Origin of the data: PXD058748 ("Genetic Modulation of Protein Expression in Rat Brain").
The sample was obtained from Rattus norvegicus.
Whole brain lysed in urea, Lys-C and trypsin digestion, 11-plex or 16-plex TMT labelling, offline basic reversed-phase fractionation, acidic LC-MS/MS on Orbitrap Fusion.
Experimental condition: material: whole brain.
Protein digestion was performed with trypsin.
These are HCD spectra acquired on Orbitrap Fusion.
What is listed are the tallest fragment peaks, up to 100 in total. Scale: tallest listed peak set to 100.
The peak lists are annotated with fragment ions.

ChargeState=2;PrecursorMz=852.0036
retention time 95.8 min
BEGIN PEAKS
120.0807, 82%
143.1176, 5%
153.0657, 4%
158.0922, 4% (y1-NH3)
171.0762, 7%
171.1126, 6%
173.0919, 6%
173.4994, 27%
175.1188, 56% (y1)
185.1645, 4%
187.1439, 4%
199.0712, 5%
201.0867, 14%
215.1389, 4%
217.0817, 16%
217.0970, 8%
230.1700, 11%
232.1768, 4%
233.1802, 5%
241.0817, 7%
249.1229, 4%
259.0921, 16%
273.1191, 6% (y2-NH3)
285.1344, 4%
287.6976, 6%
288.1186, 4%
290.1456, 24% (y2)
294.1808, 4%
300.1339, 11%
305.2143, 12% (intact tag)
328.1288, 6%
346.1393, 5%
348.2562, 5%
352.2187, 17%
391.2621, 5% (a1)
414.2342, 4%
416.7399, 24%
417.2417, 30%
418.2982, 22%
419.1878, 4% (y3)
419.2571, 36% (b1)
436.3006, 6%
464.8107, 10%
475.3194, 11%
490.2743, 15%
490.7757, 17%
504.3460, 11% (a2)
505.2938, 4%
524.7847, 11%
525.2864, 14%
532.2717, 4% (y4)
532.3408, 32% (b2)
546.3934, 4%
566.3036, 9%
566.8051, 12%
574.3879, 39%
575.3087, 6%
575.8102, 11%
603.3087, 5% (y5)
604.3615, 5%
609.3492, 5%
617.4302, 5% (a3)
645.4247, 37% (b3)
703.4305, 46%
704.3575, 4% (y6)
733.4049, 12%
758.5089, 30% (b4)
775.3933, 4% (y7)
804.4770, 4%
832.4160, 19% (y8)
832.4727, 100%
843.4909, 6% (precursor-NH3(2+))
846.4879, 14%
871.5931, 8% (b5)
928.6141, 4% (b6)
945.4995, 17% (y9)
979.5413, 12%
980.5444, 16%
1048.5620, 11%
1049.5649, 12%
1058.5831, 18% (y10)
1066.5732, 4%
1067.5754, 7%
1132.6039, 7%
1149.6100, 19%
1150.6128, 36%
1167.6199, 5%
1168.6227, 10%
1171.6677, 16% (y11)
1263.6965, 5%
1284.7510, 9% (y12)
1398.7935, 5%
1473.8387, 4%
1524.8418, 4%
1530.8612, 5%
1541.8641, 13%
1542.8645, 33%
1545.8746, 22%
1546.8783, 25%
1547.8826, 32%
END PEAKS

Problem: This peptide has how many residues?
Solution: Length: 13 residues.

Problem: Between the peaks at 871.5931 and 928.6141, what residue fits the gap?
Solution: The residue matching the gap of 57.0210 is glycine (G), residue mass 57.0215.

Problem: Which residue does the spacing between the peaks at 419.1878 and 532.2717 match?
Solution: It works out to 113.0839, which fits leucine or isoleucine (L/I) (residue mass 113.0841).

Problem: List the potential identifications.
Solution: [TMTpro]-NLLLLGATAIEDR (99%)